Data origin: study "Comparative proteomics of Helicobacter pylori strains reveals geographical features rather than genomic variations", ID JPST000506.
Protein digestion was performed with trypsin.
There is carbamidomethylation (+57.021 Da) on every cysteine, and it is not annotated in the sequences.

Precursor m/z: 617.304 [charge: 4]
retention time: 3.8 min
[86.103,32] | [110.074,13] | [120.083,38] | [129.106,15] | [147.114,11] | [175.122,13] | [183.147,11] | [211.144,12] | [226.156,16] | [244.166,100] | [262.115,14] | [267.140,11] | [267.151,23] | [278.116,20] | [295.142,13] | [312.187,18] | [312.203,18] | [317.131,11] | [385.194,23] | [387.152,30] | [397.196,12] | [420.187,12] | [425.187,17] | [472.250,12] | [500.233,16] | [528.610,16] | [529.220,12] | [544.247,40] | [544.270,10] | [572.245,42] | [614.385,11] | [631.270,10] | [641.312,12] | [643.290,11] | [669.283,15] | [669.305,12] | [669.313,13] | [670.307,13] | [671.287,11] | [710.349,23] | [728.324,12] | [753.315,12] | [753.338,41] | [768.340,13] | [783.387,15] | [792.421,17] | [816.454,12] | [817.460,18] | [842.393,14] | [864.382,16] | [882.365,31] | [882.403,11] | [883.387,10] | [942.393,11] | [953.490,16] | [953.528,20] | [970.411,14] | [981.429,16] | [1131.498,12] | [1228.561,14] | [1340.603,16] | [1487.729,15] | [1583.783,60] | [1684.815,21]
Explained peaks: 147.11 y1, 244.17 y2, 614.39 y6, 816.45 y8, 953.53 y9, 1583.78 y15, 528.61 y15^3, 1684.82 y16, 295.14 b2, 572.25 b5, 669.31 b6, 226.16 y2-18, 783.39 y15-18^2, 267.15 a2, 262.12 internal FGG, 387.15 internal PSSD, 500.23 internal PSSDI, 631.27 internal PSSDIM, 110.07 Imm-H, 120.08 Imm-F
Suggested sequence: FFGGYPITPSSDIMHAMSVALPK
Confidence in the match: fairly high, 90%
Could also be: none close
Intensity explained: 41%; Neutral mass: 2465.187 Da; Residues whose order the peaks leave open: G3-Y5, P9-M14, A16-M17, S18-L21